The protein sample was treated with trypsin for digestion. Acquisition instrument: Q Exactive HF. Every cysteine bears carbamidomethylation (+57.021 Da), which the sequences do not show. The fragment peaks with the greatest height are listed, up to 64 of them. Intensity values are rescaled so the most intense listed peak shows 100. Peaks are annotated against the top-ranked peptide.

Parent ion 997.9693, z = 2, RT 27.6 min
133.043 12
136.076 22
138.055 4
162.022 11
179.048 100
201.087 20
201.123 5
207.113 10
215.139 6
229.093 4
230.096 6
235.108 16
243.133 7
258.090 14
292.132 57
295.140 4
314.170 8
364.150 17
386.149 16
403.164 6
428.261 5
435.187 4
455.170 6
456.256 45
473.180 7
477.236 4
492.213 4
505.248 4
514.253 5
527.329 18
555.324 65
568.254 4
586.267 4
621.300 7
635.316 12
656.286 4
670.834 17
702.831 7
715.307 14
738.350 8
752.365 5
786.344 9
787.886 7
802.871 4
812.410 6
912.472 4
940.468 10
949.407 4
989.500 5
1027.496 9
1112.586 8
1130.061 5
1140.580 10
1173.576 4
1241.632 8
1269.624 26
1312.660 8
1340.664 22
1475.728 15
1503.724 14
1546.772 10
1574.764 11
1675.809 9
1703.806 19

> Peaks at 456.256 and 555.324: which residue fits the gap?
The gap equals 99.068 and corresponds to valine (V), which has a residue mass of 99.068.

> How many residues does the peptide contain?
Length: 17 residues.

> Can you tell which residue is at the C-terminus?
C, cysteine.

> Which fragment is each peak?
y1 +C = 179.048; y2 +L = 292.132; y4 +AE = 492.213; b4 = 456.256; b5 +V = 555.324; b7 +PC = 812.410; b8 +Q = 940.468; b9 +S = 1027.496; b9^2 = 514.253; b10 +L = 1140.580; b11 +E = 1269.624; b11^2 = 635.316; b12 +A = 1340.664; b12^2 = 670.834; b13 +Y = 1503.724; b13^2 = 752.365; b14 +A = 1574.764; b14^2 = 787.886; b15 +E = 1703.806; y3-H2O = 403.164; b9-H2O^2 = 505.248; a4 = 428.261; a5 = 527.329; a8 = 912.472; a10 = 1112.586; a11 = 1241.632; a12 = 1312.660; a13 = 1475.728; a14 = 1546.772; a15 = 1675.809; int(EA) = 201.087; int(SL) = 201.123; int(AY-CO) = 207.113; int(LE-CO) = 215.139; int(PC-CO) = 230.096; int(AY) = 235.108; int(LE) = 243.133; int(PC) = 258.090; int(LEA) = 314.170; int(EAY) = 364.150; int(PCQ) = 386.149; int(EAYA) = 435.187; int(PCQS) = 473.180; int(LEAY) = 477.236; int(PCQSL) = 586.267; int(PCQSLE) = 715.307; imm(C(cam)) = 133.043; imm(Y) = 136.076

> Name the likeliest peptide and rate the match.
  GRLEVPCQSLEAYAELC | 0.99

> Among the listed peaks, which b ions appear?
b4, b5, b7, b8, b9, b10, b11, b12, b13, b14 and b15.

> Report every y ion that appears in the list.
y1, y2 and y4.

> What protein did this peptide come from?
Mucin-5B (MUC5B, Q9HC84), residues 5322 to 5338.